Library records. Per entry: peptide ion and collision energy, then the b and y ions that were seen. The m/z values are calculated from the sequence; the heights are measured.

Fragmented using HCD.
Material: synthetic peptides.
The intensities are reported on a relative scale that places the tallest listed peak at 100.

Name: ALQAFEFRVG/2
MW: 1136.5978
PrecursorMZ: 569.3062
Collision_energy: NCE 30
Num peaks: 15
175.1077 4 y2
185.1284 32 b2
313.1870 40 b3
331.2088 14 y3
377.6978 6 y6++
384.2242 14 b4
477.2456 5 y8++
478.2773 45 y4
482.2560 1 b8++
531.2925 2 b5
607.3198 38 y5
754.3882 75 y6
825.4254 100 y7
953.4839 42 y8
963.5047 2 b8

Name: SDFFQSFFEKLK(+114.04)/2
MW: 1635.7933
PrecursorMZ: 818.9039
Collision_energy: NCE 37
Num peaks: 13
203.0663 41 b2
261.1557 68 y1
350.1347 100 b3
374.2398 56 y2
497.2031 10 b4
502.3347 76 y3
631.3774 29 y4
712.2937 3 b6
778.4457 36 y5
925.5142 20 y6
1012.5462 40 y7
1140.6047 9 y8
1287.6732 8 y9

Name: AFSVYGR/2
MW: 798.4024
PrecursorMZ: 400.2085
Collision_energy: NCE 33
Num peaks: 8
175.1190 10 y1
219.1128 12 b2
232.1404 6 y2
306.1448 3 b3
395.2037 30 y3
494.2722 17 y4
581.3042 100 y5
728.3726 4 y6

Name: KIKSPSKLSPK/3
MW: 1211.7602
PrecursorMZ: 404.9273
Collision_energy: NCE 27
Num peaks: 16
147.1128 27 y1
242.1863 18 b2
244.1656 45 y2
331.1976 23 y3
378.7343 14 y7++
422.2504 27 y8++
444.2816 36 y4
485.3082 18 b9++
486.2979 59 y9++
533.8346 23 b10++
542.8398 100 y10++
572.3766 14 y5
641.3981 18 b6
659.4086 18 y6
756.4614 45 y7
843.4935 55 y8

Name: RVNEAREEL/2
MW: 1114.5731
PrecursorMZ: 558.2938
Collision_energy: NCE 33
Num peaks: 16
132.1019 26 y1
256.1768 10 b2
261.1445 3 y2
285.6534 3 b5++
363.7039 47 b6++
370.2197 11 b3
390.1871 3 y3
428.2252 35 b7++
492.7465 99 b8++
499.2623 100 b4
546.2882 6 y4
570.2994 34 b5
617.3253 89 y5
746.3679 7 y6
860.4108 48 y7
959.4792 51 y8

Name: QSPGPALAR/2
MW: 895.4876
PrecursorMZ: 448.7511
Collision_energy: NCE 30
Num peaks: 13
175.1190 6 y1
216.0979 12 b2
246.1561 7 y2
264.1686 27 y5++
292.6794 2 y6++
341.2057 65 y7++
359.2401 6 y3
384.7218 1 y8++
430.2773 5 y4
527.3300 29 y5
584.3515 36 y6
681.4042 100 y7
768.4363 4 y8

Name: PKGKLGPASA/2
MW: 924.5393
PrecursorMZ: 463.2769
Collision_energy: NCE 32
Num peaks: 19
177.0870 23 y2
226.1550 23 b2
283.1765 3 b3
291.1921 1 b6++
339.7185 4 b7++
345.1768 13 y4
375.2371 13 b8++
402.1983 16 y5
411.2714 3 b4
414.7505 23 y9++
418.7531 12 b9++
515.2824 8 y6
581.3770 8 b6
643.3774 5 y7
678.4297 1 b7
700.3988 100 y8
749.4669 12 b8
828.4938 65 y9
836.4988 1 b9